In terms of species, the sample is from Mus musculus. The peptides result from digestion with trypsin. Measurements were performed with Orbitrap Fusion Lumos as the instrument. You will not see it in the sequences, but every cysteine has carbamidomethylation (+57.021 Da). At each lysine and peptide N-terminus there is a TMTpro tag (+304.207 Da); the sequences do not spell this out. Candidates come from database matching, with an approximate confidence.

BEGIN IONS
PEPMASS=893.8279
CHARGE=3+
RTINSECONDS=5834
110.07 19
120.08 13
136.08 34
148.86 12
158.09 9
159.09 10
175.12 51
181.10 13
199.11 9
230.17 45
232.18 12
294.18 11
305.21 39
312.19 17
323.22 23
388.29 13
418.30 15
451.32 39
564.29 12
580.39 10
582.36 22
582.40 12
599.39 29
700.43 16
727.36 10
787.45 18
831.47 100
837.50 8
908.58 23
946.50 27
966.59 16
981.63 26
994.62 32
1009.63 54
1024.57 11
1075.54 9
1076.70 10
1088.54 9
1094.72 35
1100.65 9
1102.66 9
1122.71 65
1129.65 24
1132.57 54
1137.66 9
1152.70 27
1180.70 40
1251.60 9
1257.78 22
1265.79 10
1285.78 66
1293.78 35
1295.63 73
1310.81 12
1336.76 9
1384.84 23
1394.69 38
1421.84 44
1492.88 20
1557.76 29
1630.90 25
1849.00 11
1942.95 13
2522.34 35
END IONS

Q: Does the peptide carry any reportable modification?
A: No, there is none to report.

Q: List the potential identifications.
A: {"KGNTLYVYGEDMTPTLLR": 0.99}

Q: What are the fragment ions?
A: {"136.08": "immonium Y", "158.09": "y1-NH3", "175.12": "y1", "181.10": "internal TP-H2O", "199.11": "internal TP", "294.18": "internal PTL-H2O", "305.21": "cleaved tag", "312.19": "internal PTL", "582.36": "y5-NH3", "599.39": "y5", "700.43": "y6", "831.47": "y7", "908.58": "b3", "946.50": "y8", "981.63": "a4", "1009.63": "b4", "1075.54": "y9", "1094.72": "a5", "1122.71": "b5", "1132.57": "y10", "1257.78": "a6", "1285.78": "b6", "1295.63": "y11", "1384.84": "b7", "1394.69": "y12", "1557.76": "y13", "1849.00": "b11", "1942.95": "y17"}

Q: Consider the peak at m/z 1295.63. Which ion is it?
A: The peak at m/z 1295.63 belongs to y11, i.e. the last 11 residues (YGEDMTPTLLR), charge 1+.

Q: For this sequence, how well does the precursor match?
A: The calculated value is m/z 893.8272, and the resulting error is +0.7 ppm.